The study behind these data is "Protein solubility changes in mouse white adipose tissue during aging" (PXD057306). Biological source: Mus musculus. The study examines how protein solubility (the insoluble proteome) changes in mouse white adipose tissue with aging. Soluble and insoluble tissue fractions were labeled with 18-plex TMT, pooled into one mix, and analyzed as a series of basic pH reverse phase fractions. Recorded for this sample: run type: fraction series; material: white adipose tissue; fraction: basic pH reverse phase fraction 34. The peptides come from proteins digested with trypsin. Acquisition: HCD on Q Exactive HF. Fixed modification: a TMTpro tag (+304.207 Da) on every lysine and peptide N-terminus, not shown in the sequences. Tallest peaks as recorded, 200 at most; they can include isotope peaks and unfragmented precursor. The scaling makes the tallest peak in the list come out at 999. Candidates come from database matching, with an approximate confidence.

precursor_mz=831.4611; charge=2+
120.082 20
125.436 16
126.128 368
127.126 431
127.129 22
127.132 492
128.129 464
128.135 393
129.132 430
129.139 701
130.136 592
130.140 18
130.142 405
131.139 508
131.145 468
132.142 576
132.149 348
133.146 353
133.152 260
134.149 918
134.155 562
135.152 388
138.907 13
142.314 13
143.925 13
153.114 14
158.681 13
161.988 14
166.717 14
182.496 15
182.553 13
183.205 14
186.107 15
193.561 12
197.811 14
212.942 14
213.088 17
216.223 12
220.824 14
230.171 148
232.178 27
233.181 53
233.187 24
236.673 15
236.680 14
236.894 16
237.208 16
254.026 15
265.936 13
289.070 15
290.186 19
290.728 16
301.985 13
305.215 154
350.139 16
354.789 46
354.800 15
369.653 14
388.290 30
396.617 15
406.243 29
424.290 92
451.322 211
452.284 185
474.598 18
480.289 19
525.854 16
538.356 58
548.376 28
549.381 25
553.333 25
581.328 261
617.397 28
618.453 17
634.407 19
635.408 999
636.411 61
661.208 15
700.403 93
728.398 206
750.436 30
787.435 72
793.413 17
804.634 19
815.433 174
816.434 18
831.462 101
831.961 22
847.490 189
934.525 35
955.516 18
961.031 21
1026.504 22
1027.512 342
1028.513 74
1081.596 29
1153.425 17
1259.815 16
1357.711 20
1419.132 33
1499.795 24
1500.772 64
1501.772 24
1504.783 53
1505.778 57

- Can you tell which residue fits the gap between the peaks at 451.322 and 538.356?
  Taking the difference yields 87.034, in agreement with serine (S), residue mass 87.032.

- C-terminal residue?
  Lysine (K).

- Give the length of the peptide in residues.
  Peptide length = 9 residues.

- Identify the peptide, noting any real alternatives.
  FEFSPDPSK
ID confidence: 0.99
Also possible: none in contention

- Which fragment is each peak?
  451.322 (y1) | 538.356 (y2) | 635.408 (y3) | 750.436 (y4) | 847.490 (y5) | 934.525 (y6) | 1081.596 (y7) | 452.284 (b1) | 581.328 (b2) | 728.398 (b3) | 815.433 (b4) | 1027.512 (b6) | 617.397 (y3-18) | 424.290 (a1) | 553.333 (a2) | 700.403 (a3) | 787.435 (a4) | 831.462 (prec^2+) | 213.088 (PD internal) | 120.082 (immonium F) | 305.215 (whole tag) | 126.128 (reporter) | 127.126 (reporter) | 127.129 (reporter) | 127.132 (reporter) | 128.129 (reporter) | 128.135 (reporter) | 129.132 (reporter) | 129.139 (reporter) | 130.136 (reporter) | 130.140 (reporter) | 130.142 (reporter) | 131.139 (reporter) | 131.145 (reporter) | 132.142 (reporter) | 132.149 (reporter) | 133.146 (reporter) | 133.152 (reporter) | 134.149 (reporter) | 134.155 (reporter) | 135.152 (reporter) | 636.411 (y3 iso1) | 816.434 (b4 iso1) | 831.961 (prec^2+ iso1) | 1028.513 (b6 iso1)

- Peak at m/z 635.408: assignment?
  At m/z 635.408: y3, corresponding to the last 3 residues (PSK), charge 1+.